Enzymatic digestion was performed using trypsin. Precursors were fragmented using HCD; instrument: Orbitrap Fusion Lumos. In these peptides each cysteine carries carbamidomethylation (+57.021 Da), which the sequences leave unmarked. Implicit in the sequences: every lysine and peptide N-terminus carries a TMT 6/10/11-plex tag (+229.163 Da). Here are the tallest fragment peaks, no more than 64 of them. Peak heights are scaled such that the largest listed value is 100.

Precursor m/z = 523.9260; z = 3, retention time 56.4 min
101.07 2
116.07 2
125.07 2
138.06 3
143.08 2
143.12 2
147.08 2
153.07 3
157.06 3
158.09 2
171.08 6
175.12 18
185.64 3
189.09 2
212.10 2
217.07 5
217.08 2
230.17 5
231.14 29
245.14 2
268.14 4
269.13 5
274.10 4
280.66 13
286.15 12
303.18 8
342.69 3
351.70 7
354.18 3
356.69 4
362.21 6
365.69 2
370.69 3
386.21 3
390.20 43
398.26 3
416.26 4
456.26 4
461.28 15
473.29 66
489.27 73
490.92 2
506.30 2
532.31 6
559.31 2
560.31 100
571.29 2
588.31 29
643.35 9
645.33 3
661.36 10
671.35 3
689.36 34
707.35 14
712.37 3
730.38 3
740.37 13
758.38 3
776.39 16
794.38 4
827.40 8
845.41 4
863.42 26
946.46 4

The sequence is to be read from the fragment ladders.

Precursor (3+) at m/z 523.9260: neutral mass 1568.756 Da.

y ions: C-terminus first, starting mass water plus a proton (19.018):
y1 175.12: +156.10 = R
y2 303.18: +128.06 = Q
y3 416.26: +113.08 = L/I
y4 473.29: +57.03 = G
y5 588.31: +115.02 = D
y6 689.36: +101.05 = T
y7 776.39: +87.03 = S
y8 863.42: +87.03 = S
Last y -> MH+ (whole peptide): 706.34 = an open gap

The b series is read from the N-terminus and starts from a proton (1.007):
b1 390.20: +389.19 = C(+57.02) with the terminal +229.16
b2 489.27: +99.07 = V
b3 560.31: +71.04 = A
b4 707.35: +147.04 = M(+15.99)
b5 794.38: +87.03 = S

Result: CVAM[Oxidation]SSTDGLQR, 1568.749 Da (calculated). The mass differences alone cannot distinguish L from I.

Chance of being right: 99%
Fragment assignments: b3 (560.31); b2 (489.27); y4 (473.29); b1 (390.20); y6 (689.36); y5 (588.31); y8 (863.42); y1 (175.12); y7 (776.39); a2 (461.28); b4 (707.35); y2-NH3 (286.15); b4-CH4SO (643.35); y2 (303.18); a3 (532.31); a1 (362.21); internal ST-H2O (171.08); tag ion (230.17); y3 (416.26); b5 (794.38); internal TDG (274.10); y8-H2O (845.41); y9-CH4SO (946.46); y4-NH3 (456.26); b5-CH4SO (730.38); y7-H2O (758.38); y6-H2O (671.35); y1-NH3 (158.09); y5-NH3 (571.29); internal ST (189.09); Q immonium (101.07); internal TD (217.08)